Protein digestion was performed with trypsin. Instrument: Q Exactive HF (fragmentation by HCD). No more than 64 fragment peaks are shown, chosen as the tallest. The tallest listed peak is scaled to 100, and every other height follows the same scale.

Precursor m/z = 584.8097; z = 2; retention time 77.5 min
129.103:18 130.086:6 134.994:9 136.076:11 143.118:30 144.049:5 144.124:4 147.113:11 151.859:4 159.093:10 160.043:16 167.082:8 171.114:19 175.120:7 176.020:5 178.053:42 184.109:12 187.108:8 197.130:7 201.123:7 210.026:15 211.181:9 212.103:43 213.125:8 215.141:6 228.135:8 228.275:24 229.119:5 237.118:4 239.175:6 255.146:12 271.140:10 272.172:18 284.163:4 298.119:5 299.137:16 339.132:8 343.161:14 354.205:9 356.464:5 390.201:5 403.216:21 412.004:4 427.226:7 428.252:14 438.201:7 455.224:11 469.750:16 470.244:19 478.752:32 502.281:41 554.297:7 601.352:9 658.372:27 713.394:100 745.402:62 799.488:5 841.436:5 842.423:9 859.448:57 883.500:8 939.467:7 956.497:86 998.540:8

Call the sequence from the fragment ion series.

The neutral mass calculated from the precursor m/z 584.8097 and charge 2+ is 1167.605 Da.

y series, C-terminal residue first, counted from water plus a proton (19.018):
y1 175.120: +156.102 = R
y2 272.172: +97.052 = P
y3 403.216: +131.044 = M
y4 502.281: +99.065 = V
y5 601.352: +99.071 = V
y6 658.372: +57.020 = G
y7 745.402: +87.030 = S
y8 859.448: +114.046 = N
y9 956.497: +97.049 = P
The gap from the last y ion to the whole peptide (MH+) is 212.12, which corresponds to a gap that this step does not resolve

The steps fix [gap 212.12]PNSGVVMPR, where a mass stands for residues that they leave open.

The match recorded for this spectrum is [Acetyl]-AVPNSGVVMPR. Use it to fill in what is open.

212.12 Da is [Acetyl]-AV, whose residues add up to 212.116.
Total: 1167.607 Da calculated, 1167.605 Da from the precursor.

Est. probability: 0.99
Fragment annotation:
175.120	y1
184.109	int. PN-CO
197.130	int. VP
212.103	int. PN
213.125	b2
255.146	y2-NH3
272.172	y2
299.137	int. PNS
403.216	y3
455.224	int. PNSGV
469.750	y9-H2O^2+
470.244	y9-NH3^2+
478.752	y9^2+
502.281	y4
554.297	int. PNSGVV
601.352	y5
658.372	y6
745.402	y7
841.436	y8-H2O
842.423	y8-NH3
859.448	y8
939.467	y9-NH3
956.497	y9